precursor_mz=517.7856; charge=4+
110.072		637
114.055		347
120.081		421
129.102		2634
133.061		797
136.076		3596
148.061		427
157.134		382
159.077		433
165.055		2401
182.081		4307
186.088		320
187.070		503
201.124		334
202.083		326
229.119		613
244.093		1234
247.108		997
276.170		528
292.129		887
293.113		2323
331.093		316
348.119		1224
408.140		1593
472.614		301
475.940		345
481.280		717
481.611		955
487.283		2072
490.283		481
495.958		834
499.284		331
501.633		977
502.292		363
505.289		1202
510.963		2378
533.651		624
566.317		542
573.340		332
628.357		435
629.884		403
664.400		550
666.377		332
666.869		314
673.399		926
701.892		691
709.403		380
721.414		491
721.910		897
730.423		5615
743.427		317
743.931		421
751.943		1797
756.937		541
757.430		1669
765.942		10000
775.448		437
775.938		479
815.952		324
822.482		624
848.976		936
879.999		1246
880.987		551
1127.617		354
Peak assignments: 182.081 -> y1 +Y | 276.170 -> b2 +KF | 573.340 -> b10 2+ | 629.884 -> b11 2+ +I | 673.399 -> b12 2+ +S | 730.423 -> b13 2+ +N | 487.283 -> b13 3+ | 765.942 -> b14 2+ +A | 510.963 -> b14 3+ | 822.482 -> b15 2+ +I | 879.999 -> b16 2+ +D | 292.129 -> y2-H2O | 293.113 -> y2-NH3 | 408.140 -> y3-NH3 | 664.400 -> b12-H2O 2+ | 721.414 -> b13-H2O 2+ | 721.910 -> b13-NH3 2+ | 756.937 -> b14-H2O 2+ | 757.430 -> b14-NH3 2+ | 159.077 -> internal TG | 186.088 -> internal NA | 201.124 -> internal IS | 202.083 -> internal SN | 229.119 -> internal ID | 244.093 -> internal DQ | 120.081 -> immonium F | 136.076 -> immonium Y
First choice: KFKTGVKRAEISNAIDQY
Confidence: 99%
Modifications: none
Formula: C92H150N26O28
Intensity explained: 63%
Bonds covered: 9 of 17
From protein: Bifunctional purine biosynthesis protein ATIC (ATIC, P31939)
Measured neutral mass: 2067.113 Da
Order not shown by the fragments: K1-F2, K3-E10

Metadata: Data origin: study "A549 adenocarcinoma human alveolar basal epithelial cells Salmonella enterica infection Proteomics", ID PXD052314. The study's record names Escherichia coli and Homo sapiens. Sample details: strain: A549; material: cells. Keep in mind that nobody digested this sample with a protease before measuring it. Instrument used: Orbitrap Exploris 480. Fragmentation used: HCD.